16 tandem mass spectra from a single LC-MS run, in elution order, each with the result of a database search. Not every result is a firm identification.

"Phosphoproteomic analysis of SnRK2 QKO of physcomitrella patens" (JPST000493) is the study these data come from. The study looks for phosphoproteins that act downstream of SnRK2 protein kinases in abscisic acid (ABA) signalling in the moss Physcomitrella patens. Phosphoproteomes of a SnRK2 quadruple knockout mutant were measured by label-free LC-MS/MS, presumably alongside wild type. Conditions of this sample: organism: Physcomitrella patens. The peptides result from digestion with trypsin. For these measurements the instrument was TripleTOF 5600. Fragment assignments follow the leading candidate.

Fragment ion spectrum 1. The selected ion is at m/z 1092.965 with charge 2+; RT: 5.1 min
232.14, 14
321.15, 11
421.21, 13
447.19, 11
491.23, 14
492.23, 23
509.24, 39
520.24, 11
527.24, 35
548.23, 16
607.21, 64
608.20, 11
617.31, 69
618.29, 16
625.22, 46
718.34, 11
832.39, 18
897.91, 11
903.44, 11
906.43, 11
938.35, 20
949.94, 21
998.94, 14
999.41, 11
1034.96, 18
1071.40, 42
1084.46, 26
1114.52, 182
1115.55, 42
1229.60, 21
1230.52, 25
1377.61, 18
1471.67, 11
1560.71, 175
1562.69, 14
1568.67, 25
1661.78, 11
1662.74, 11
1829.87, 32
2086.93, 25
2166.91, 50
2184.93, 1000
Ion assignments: 232.14 y2 +GR; 520.24 y6; 617.31 y7 +P; 718.34 y8 +T; 832.39 y10 +GG; 903.44 y11 +A; 509.24 y12++ +N; 1114.52 y13 +P; 1560.71 y17; 1661.78 y18 +T; 1829.87 y20 +PA; 625.22 b6; 1071.40 b10; 906.43 y20-H2O++; 949.94 y21-H3PO4++; 527.24 b6-H3PO4; 607.21 b6-H2O; 938.35 b9-H2O; 1084.46 parent-NH3++; 2184.93 parent; 447.19 internal PSFD
Candidates, best first: {"TSS(+79.97)PATPSFDPNAGGTPGSGSGR": "fairly high, 85%", "TSSPAT(+79.97)PSFDPNAGGTPGSGSGR": "very low, 5%"}
Intensity explained: 82%
Bond coverage: 11 of 22
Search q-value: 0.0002
Observed mass: 2183.915 Da

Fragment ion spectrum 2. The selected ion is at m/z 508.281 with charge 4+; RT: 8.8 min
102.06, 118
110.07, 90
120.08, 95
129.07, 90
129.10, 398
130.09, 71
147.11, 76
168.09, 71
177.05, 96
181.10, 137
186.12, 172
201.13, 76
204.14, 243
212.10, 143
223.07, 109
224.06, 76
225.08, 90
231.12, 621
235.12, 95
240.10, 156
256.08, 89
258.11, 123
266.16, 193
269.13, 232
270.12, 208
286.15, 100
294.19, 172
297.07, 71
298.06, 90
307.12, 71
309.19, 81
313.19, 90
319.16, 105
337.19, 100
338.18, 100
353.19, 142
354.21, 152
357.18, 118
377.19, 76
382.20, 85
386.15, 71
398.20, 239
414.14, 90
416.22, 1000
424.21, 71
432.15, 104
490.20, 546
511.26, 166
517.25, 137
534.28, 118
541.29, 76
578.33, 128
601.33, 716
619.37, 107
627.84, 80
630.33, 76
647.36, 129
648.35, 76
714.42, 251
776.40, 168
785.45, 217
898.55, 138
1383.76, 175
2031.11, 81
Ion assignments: 147.11 y1 +K; 204.14 y2 +G; 319.16 y3 +D; 416.22 y4 +P; 601.33 y6 +GK; 714.42 y7 +I; 785.45 y8 +A; 898.55 y9 +L; 578.33 y11++ +EQ; 627.84 y12++ +V; 1383.76 y13 +E; 266.16 b2 +KH; 534.28 b5 +PNG; 647.36 b6 +L; 776.40 b7 +E; 129.10 y1-H2O; 130.09 y1-NH3; 186.12 y2-H2O; 398.20 y4-H2O; 517.25 b5-NH3; 630.33 b6-NH3; 619.37 a6; 212.10 internal PN; 240.10 internal EQ-H2O; 258.11 internal EQ; 269.13 internal PNG; 313.19 internal QLA; 511.26 internal PNGLE; 110.07 imm(H)
Candidates, best first: {"KHPNGLEVEQLAIGKPDGK": "high, 99%"}
Intensity explained: 57%
Bond coverage: 13 of 18
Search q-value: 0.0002
Observed mass: 2029.095 Da

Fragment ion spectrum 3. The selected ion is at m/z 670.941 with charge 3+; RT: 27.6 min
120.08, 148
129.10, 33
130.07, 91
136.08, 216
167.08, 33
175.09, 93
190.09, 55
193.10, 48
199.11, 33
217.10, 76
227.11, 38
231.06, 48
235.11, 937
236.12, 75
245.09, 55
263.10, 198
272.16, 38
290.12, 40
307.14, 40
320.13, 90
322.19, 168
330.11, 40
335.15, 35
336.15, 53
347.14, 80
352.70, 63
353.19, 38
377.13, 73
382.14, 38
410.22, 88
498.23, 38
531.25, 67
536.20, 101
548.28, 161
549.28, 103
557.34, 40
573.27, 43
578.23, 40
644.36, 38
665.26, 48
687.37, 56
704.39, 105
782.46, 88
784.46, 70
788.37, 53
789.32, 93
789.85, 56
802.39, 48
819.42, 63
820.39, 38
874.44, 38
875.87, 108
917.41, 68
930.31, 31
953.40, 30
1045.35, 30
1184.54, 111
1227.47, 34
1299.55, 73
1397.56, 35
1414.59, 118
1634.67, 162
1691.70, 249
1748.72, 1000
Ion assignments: 322.19 y2 +FR; 548.28 y4 +PE; 704.39 y5 +R; 352.70 y5++; 819.42 y6 +D; 1184.54 y9 +SYD; 1299.55 y10 +D; 1414.59 y11 +D; 789.32 y12++ +Y; 1634.67 y13 +G; 1691.70 y14 +G; 1748.72 y15 +G; 263.10 b2 +DF; 320.13 b3 +G; 531.25 y4-NH3; 687.37 y5-NH3; 802.39 y6-NH3; 917.41 y7-NH3; 1397.56 y11-NH3; 245.09 b2-H2O; 235.11 a2; 665.26 parent-NH3+++; 231.06 internal DD; 498.23 internal DRPE; 120.08 imm(F); 136.08 imm(Y)
Candidates, best first: {"DFGGGYDDSYDDRPEFR": "high, 99%"}
Intensity explained: 68%
Bond coverage: 11 of 16
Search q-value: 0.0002
Observed mass: 2009.801 Da

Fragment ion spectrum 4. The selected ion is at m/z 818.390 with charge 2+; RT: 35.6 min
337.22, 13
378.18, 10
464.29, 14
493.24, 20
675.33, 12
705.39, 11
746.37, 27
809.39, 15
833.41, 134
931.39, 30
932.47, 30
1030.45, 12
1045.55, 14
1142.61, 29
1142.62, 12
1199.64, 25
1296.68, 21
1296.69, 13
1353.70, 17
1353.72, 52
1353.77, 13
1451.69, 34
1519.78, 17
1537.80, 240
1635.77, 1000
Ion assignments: 931.39 y9; 1030.45 y10 +V; 1451.69 y15; 493.24 b6; 705.39 b8 +LV; 746.37 y8-H3PO4; 833.41 y9-H3PO4; 932.47 y10-H3PO4; 1142.61 y12-H3PO4; 1199.64 y13-H3PO4; 1296.69 y14-H3PO4; 1353.72 y15-H3PO4; 378.18 b5-H2O; 1045.55 b12-H3PO4; 809.39 parent-H2O++; 1635.77 parent; 464.29 internal PGPLV
Candidates, best first: {"SPGPGPLVSALS(+79.97)GSSSR": "low, 40%", "SPGPGPLVSALSGSS(+79.97)SR": "very low, 15%", "SPGPGPLVSALSGS(+79.97)SSR": "very low, 15%", "SPGPGPLVSALSGSSS(+79.97)R": "very low, 15%"}
Observed mass: 1634.765 Da

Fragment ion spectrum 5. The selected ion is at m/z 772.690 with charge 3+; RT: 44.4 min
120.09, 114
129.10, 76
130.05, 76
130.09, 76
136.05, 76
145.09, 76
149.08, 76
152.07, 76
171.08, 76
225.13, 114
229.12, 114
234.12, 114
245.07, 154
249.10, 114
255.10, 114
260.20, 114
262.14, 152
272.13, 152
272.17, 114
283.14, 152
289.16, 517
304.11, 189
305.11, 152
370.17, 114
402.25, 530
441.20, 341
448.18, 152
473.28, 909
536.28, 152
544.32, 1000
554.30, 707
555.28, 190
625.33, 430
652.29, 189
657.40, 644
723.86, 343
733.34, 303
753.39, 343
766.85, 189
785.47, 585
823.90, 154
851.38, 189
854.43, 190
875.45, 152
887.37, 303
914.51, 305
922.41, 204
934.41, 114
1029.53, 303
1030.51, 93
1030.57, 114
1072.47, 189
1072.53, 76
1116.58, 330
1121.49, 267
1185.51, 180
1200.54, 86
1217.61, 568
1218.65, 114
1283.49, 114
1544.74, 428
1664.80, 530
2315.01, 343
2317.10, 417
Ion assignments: 289.16 y2 +NR; 402.25 y3 +I; 473.28 y4 +A; 544.32 y5 +A; 657.40 y6 +I; 785.47 y7 +Q; 914.51 y8 +E; 1029.53 y9 +D; 1116.58 y10 +S; 1217.61 y11 +T; 733.34 y13++ +TM(+15.99); 1664.80 y15 +AQ; 851.38 b8; 272.13 y2-NH3; 823.90 y15-H2O++; 370.17 b4-H3PO4; 441.20 b5-H3PO4; 554.30 b6-H3PO4; 625.33 b7-H3PO4; 753.39 b8-H3PO4; 854.43 b9-H3PO4; 934.41 b9-H2O; 304.11 internal TSD
Candidates, best first: {"T(+79.97)ASQALAQTM(+15.99)TSDEQIAAINR": "medium, 75%", "TAS(+79.97)QALAQTM(+15.99)TSDEQIAAINR": "very low, 20%"}
Observed mass: 2315.048 Da

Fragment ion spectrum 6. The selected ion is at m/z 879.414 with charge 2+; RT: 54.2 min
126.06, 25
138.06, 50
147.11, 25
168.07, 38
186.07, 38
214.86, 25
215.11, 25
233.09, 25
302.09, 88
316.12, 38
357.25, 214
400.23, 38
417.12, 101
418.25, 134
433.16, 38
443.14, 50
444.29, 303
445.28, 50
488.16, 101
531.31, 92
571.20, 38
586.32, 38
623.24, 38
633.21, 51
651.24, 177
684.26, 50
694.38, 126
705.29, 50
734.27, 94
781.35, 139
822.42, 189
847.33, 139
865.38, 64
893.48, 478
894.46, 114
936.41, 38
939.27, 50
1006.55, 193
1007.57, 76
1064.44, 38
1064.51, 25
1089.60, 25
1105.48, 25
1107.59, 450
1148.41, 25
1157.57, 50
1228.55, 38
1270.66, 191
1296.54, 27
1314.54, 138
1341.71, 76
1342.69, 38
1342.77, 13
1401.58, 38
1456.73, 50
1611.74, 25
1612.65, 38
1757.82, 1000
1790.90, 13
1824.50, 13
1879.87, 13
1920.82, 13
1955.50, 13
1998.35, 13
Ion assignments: 357.25 y3 +PLK; 444.29 y4 +S; 531.31 y5 +S; 694.38 y6 +Y; 822.42 y7 +Q; 893.48 y8 +A; 1006.55 y9 +I; 1107.59 y10 +T; 1270.66 y11 +Y; 1341.71 y12 +A; 1456.73 y13 +D; 302.09 b3 +DGE; 417.12 b4 +D; 488.16 b5 +A; 651.24 b6 +Y; 1064.44 b10; 1314.54 b12 +YS; 1401.58 b13 +S; 1611.74 b15 +PL; 1089.60 y10-H2O; 633.21 b6-H2O; 734.27 b7-H2O; 847.33 b8-H2O; 1296.54 b12-H2O; 1757.82 parent
Candidates, best first: {"DGEDAYTIAQYSSPLK": "high, 99%"}
Intensity explained: 73%
Bond coverage: 12 of 15
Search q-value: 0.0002
Observed mass: 1756.813 Da

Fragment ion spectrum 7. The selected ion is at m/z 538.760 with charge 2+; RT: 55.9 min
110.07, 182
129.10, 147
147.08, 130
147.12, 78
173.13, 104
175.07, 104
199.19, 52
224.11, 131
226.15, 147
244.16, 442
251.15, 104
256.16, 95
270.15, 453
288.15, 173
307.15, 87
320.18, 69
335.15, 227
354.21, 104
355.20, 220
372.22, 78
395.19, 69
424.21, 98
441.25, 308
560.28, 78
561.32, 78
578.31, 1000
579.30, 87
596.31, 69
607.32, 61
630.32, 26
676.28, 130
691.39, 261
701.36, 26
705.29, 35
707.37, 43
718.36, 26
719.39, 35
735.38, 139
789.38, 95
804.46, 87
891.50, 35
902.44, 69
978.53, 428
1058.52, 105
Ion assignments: 244.16 y2 +PK; 372.22 y3 +Q; 676.28 y5 +HS(+79.97); 789.38 y6 +L; 395.19 y6++; 902.44 y7 +L; 175.07 b2 +SS; 288.15 b3 +L; 705.29 b6 +LHS(+79.97); 129.10 y1-H2O; 226.15 y2-H2O; 354.21 y3-H2O; 355.20 y3-NH3; 441.25 y4-H3PO4; 578.31 y5-H3PO4; 691.39 y6-H3PO4; 804.46 y7-H3PO4; 891.50 y8-H3PO4; 270.15 b3-H2O; 607.32 b6-H3PO4; 735.38 b7-H3PO4; 147.08 a2; 110.07 imm(H)
Candidates, best first: {"SSLLHS(+79.97)QPK": "high, 99%"}
Intensity explained: 69%
Bond coverage: 5 of 8
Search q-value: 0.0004
Observed mass: 1075.505 Da

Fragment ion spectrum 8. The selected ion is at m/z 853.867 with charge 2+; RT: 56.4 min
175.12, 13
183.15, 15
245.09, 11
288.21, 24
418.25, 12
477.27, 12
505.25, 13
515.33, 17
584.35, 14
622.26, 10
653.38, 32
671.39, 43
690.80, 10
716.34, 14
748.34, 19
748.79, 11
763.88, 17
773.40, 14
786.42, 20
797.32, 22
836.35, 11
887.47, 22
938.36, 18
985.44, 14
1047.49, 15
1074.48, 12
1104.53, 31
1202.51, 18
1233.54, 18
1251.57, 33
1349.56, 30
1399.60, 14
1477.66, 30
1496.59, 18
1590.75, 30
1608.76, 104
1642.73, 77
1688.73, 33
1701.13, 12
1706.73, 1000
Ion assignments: 175.12 y1 +R; 288.21 y2 +L; 515.33 y4 +QV; 985.44 y8; 1349.56 y11 +FGC(+57.02); 1496.59 y12 +M(+15.99); 748.79 y12++; 797.32 y13++ +P; 505.25 b4; 584.35 y5-H3PO4; 671.39 y6-H3PO4; 786.42 y7-H3PO4; 887.47 y8-H3PO4; 1047.49 y9-H3PO4; 1104.53 y10-H3PO4; 1251.57 y11-H3PO4; 748.34 y13-H3PO4++; 183.15 a2; 1706.73 parent
Candidates, best first: {"LPM(+15.99)FGC(+57.02)TDSS(+79.97)QVLR": "fairly high, 85%", "LPM(+15.99)FGC(+57.02)TDS(+79.97)SQVLR": "very low, 15%"}
Intensity explained: 73%
Bond coverage: 8 of 13
Observed mass: 1705.719 Da

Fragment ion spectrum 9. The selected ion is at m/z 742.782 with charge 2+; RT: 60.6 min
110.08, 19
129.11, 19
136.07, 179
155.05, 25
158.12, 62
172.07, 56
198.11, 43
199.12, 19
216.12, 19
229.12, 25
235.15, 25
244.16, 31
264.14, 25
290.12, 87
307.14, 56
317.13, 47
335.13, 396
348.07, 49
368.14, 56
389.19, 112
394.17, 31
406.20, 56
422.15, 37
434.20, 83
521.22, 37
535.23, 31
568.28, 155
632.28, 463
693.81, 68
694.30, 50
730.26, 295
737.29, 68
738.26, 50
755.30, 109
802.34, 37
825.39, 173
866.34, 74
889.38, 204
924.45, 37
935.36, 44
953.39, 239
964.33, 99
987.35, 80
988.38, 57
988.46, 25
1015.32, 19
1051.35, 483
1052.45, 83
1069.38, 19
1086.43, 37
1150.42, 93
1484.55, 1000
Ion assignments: 730.26 y6; 964.33 y8 +SM(+15.99); 1051.35 y9 +S; 1150.42 y10 +V; 172.07 b2 +GN; 335.13 b3 +Y; 434.20 b4 +V; 755.30 b7 +SSM(+15.99); 1086.43 b10 +PSM(+15.99); 535.23 y5-H3PO4; 632.28 y6-H3PO4; 866.34 y8-H3PO4; 953.39 y9-H3PO4; 987.35 y9-CH4SO; 1052.45 y10-H3PO4; 155.05 b2-NH3; 317.13 b3-H2O; 737.29 b7-H2O; 738.26 b7-NH3; 1069.38 b10-NH3; 307.14 a3; 406.20 a4; 1484.55 parent; 136.07 imm(Y)
Candidates, best first: {"GNYVSSM(+15.99)PSM(+15.99)GS(+79.97)R": "medium, 65%", "GNYVSSM(+15.99)PS(+79.97)M(+15.99)GSR": "very low, 30%"}
Observed mass: 1483.549 Da

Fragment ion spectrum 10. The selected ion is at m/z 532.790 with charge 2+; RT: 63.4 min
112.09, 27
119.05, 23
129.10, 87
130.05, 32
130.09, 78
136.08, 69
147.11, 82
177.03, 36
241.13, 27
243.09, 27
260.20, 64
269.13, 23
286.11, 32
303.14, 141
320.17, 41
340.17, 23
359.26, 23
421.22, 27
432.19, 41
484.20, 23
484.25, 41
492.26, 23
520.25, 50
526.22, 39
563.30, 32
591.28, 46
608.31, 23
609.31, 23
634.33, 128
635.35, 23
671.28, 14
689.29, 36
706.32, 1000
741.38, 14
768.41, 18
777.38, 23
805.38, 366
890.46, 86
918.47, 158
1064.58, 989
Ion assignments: 147.11 y1 +K; 260.20 y2 +I; 359.26 y3 +V; 320.17 b2 +YR; 520.25 b4 +EA; 591.28 b5 +A; 706.32 b6 +D; 805.38 b7 +V; 918.47 b8 +I; 129.10 y1-H2O; 130.09 y1-NH3; 303.14 b2-NH3; 432.19 b3-NH3; 689.29 b6-NH3; 421.22 a3; 492.26 a4; 777.38 a7; 1064.58 parent; 112.09 imm(R-NH3); 136.08 imm(Y)
Candidates, best first: {"YREAADVIK": "high, 99%"}
Intensity explained: 83%
Bond coverage: 6 of 8
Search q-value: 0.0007
Observed mass: 1063.565 Da

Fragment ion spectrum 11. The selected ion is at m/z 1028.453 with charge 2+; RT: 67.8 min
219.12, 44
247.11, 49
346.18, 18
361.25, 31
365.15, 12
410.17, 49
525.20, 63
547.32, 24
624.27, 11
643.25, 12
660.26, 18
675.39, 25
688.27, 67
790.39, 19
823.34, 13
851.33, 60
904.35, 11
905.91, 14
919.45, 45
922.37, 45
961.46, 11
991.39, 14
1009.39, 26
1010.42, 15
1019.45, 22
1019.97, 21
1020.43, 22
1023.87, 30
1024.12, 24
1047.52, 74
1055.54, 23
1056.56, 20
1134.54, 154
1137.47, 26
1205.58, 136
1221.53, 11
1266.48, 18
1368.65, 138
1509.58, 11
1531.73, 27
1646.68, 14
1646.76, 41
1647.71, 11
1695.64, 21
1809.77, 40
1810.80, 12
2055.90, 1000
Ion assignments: 361.25 y3 +TLK; 547.32 y4 +W; 675.39 y5 +Q; 919.45 y7 +ED; 1047.52 y9 +GA; 1134.54 y10 +S; 1205.58 y11 +A; 1368.65 y12 +Y; 1531.73 y13 +Y; 1646.76 y14 +D; 1809.77 y15 +Y; 247.11 b2 +M(+15.99)V; 410.17 b3 +Y; 525.20 b4 +D; 688.27 b5 +Y; 851.33 b6 +Y; 922.37 b7 +A; 1009.39 b8 +S; 1137.47 b10 +GA; 1266.48 b11 +E; 1509.58 b13 +DQ; 1695.64 b14 +W; 624.27 b5-CH4SO; 904.35 b7-H2O; 991.39 b8-H2O; 219.12 a2; 1019.45 parent-H2O++; 2055.90 parent
Candidates, best first: {"M(+15.99)VYDYYASGAEDQWTLK": "high, 99%"}
Intensity explained: 88%
Bond coverage: 12 of 16
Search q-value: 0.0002
Observed mass: 2054.891 Da

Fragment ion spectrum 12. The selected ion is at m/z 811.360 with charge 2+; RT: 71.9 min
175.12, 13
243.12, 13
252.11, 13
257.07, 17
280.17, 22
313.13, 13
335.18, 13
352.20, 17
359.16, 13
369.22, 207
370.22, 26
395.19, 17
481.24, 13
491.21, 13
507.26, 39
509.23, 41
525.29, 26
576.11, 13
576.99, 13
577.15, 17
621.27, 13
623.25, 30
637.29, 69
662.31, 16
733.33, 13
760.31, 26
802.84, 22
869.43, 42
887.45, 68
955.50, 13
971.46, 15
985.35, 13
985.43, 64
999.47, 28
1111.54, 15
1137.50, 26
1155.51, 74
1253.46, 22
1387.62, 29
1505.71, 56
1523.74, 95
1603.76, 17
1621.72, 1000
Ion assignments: 175.12 y1 +R; 369.22 y3 +PP; 623.25 y5 +SS(+79.97); 760.31 y6 +H; 985.43 y8 +PQ; 395.19 b4; 509.23 b5 +N; 637.29 b6 +Q; 999.47 b9 +PQH; 1253.46 b11 +SS(+79.97); 352.20 y3-NH3; 887.45 y8-H3PO4; 1155.51 b11-H3PO4; 280.17 a3; 481.24 a5; 971.46 a9; 802.84 parent-NH3++
Candidates, best first: {"(-17.03)-QPVSNQPQHSS(+79.97)PPR": "fairly high, 90%", "(-17.03)-QPVSNQPQHS(+79.97)SPPR": "very low, 10%"}
Intensity explained: 32%
Bond coverage: 7 of 13
Observed mass: 1620.705 Da

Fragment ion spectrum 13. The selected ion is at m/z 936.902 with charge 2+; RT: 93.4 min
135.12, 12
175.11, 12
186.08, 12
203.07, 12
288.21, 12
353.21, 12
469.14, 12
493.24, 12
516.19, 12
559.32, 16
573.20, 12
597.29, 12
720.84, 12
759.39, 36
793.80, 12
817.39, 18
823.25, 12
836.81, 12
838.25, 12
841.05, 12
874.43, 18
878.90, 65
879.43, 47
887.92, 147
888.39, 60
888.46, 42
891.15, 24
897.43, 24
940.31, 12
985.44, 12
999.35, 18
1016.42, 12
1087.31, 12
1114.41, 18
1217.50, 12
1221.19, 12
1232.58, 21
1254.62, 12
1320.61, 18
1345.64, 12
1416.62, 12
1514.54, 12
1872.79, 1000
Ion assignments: 559.32 y5; 759.39 y7 +AE; 874.43 y8 +D; 1232.58 y12; 1114.41 b11; 1514.54 b15; 985.44 y9-H2O; 493.24 y9-H2O++; 1416.62 y14-NH3; 1016.42 b11-H3PO4; 887.92 parent-H3PO4++; 1872.79 parent
Candidates, best first: {"KGSS(+79.97)NSGTAEDAEAEAIR": "low, 45%", "KGS(+79.97)SNSGTAEDAEAEAIR": "very low, 30%", "KGSSNS(+79.97)GTAEDAEAEAIR": "very low, 15%"}
Observed mass: 1871.789 Da

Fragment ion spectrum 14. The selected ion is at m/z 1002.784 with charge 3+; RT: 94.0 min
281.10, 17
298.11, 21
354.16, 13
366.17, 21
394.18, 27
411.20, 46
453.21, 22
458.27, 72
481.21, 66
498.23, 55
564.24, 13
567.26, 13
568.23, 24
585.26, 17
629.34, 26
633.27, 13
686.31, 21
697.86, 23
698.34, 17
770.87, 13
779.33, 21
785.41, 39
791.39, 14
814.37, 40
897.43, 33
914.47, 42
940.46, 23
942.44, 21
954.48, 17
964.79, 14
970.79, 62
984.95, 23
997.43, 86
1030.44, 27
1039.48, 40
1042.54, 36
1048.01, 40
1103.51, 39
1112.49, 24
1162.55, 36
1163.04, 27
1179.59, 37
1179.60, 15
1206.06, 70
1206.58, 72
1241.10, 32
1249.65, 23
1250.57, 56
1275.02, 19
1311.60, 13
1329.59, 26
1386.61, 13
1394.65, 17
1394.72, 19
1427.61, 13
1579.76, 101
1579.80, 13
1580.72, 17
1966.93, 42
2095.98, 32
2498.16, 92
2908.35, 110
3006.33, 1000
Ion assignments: 458.27 y4; 629.34 y6 +GN; 914.47 y9 +EGV; 1042.54 y10 +Q; 1179.59 y11 +H; 1394.65 y14 +GGT; 1579.76 y16 +GQ; 940.46 y19++ +SNV; 1966.93 y20 +S; 1048.01 y21++ +Q; 1162.55 y23++ +TQ; 1206.06 y24++ +S; 2498.16 y25 +S; 1275.02 b26++; 897.43 y9-NH3; 1039.48 y21-NH3++; 1103.51 y22-NH3++; 298.11 b4-H3PO4; 411.20 b5-H3PO4; 498.23 b6-H3PO4; 585.26 b7-H3PO4; 686.31 b8-H3PO4; 814.37 b9-H3PO4; 942.44 b10-H3PO4; 1329.59 b14-H3PO4; 1386.61 b15-H3PO4; 3006.33 parent
Candidates, best first: {"GGS(+79.97)NLSSTQQSSNVGQGGTHQEGVGNPSVR": "fairly high, 95%"}
Intensity explained: 66%
Bond coverage: 13 of 29
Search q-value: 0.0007
Observed mass: 3005.330 Da

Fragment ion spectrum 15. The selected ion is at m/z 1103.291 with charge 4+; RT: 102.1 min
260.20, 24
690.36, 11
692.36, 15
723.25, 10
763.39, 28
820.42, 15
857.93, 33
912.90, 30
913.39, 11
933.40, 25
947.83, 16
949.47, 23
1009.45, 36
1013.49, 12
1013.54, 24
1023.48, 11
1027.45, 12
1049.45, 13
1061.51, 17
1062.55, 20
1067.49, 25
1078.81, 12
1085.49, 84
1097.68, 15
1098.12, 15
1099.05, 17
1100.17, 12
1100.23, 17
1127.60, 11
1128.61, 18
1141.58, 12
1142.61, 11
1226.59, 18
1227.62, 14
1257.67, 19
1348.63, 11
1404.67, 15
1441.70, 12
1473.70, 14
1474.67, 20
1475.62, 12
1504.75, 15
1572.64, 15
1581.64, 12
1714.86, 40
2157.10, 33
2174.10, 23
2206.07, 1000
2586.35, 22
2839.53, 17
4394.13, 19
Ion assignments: 260.20 y2 +LK; 692.36 y6; 763.39 y7 +A; 1013.54 y9 +HL; 1141.58 y10 +Q; 1504.75 y13 +SEF; 1714.86 y15 +PI; 857.93 y15++; 2586.35 y24; 2839.53 y26 +PR; 1404.67 b13; 912.90 b16++ +S(+79.97)PR; 1348.63 b25++; 1473.70 b14-H3PO4; 1078.81 parent-H3PO4++++; 1099.05 parent-NH3++++
Candidates, best first: {"NASTGETM(+15.99)ETPLRS(+79.97)PRPVPSTPPPVPISEFQHLATESDLK": "very low, 30%", "NASTGETM(+15.99)ET(+79.97)PLRSPRPVPSTPPPVPISEFQHLATESDLK": "very low, 15%", "NAS(+79.97)TGETM(+15.99)ETPLRSPRPVPSTPPPVPISEFQHLATESDLK": "very low, 5%"}
Observed mass: 4409.135 Da

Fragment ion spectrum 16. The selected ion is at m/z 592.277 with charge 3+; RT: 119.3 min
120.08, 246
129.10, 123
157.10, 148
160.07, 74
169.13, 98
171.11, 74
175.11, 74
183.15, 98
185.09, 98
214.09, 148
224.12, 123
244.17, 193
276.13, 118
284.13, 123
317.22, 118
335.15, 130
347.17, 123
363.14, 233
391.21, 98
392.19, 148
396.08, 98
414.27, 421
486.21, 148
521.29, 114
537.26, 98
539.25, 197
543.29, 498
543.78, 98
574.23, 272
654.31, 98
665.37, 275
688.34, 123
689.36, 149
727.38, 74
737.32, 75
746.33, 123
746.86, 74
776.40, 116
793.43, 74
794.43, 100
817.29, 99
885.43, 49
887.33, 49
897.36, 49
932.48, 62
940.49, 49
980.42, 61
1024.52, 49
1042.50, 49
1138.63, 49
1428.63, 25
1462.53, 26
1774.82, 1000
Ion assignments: 317.22 y3 +LGK; 414.27 y4 +P; 665.37 y7 +GGH; 793.43 y8 +Q; 940.49 y9 +F; 746.33 y14++; 185.09 b2 +SP; 129.10 y1-H2O; 776.40 y8-NH3; 1024.52 y10-NH3; 737.32 y14-H2O++; 539.25 b6-H3PO4; 157.10 a2
Candidates, best first: {"SPVGES(+79.97)PTFQGGHPLGK": "fairly high, 95%"}
Intensity explained: 25%
Bond coverage: 7 of 16
Observed mass: 1773.809 Da